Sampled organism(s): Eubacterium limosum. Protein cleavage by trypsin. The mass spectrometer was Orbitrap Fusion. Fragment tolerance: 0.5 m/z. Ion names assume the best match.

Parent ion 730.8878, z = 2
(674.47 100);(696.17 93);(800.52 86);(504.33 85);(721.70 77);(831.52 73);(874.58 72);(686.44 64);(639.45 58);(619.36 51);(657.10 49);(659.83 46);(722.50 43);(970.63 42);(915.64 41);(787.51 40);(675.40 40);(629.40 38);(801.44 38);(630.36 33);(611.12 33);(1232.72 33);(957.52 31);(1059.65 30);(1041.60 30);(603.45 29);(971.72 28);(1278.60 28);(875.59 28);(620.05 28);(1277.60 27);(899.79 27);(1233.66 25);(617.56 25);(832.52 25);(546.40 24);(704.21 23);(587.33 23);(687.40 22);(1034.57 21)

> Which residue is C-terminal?
K, lysine.

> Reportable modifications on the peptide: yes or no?
Negative.

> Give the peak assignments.
y6 at 674.47 | y4 at 504.33 | prec-H2O^2 at 721.70 | y8 at 874.58 | y7 at 787.51 | y6 M+1 at 675.40 | y11 at 1232.72 | b9 at 957.52 | y5 at 603.45 | y8 M+1 at 875.59 | y11 M+1 at 1233.66 | b5 at 587.33

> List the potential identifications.
* IDDNESIAVMILK (prob. 99%)

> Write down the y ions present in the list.
y4, y5, y6, y7, y8 and y11.

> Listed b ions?
b5 and b9.

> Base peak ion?
m/z 674.47 is y6: the last 6 residues (AVMILK), charge 1+.